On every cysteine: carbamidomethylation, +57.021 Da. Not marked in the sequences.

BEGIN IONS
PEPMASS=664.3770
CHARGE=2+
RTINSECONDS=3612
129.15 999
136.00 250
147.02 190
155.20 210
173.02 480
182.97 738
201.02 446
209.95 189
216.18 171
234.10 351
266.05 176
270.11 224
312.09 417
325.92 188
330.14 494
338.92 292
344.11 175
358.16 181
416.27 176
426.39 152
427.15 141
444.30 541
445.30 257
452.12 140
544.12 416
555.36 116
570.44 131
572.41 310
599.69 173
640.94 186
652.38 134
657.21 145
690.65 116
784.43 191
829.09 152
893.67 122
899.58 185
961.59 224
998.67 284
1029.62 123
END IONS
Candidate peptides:
1) [Delta:H(2)C(2)]-SSEVDLVKPLSK [0.90]
Precursor mass error: -0.0 ppm; Bonds covered: 9 of 11; Organism: Danio rerio; Precursor neutral mass: 1326.739 Da; Stretches of unproven order: S1-S2, P9-L10
Assignments: y(1) = 147.02, y(2) = 234.10, y(4) = 444.30, y(5) = 572.41, y(7) = 784.43, y(8) = 899.58, y(9) = 998.67, b(2) = 201.02, b(3) = 330.14, b(5) = 544.12, b(6) = 657.21, y(1)-H2O = 129.15, y(2)-H2O = 216.18, b(2)-H2O = 182.97, b(3)-H2O = 312.09, a(2) = 173.02, y(5)-NH3 or y(10)-H2O(2+) = 555.36

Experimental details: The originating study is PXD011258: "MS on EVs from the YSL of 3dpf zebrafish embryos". Source species: Danio rerio. The proteins were cleaved with trypsin. Spectra from LTQ Orbitrap, fragmentation method HCD. Fragment tolerance: 0.5 m/z.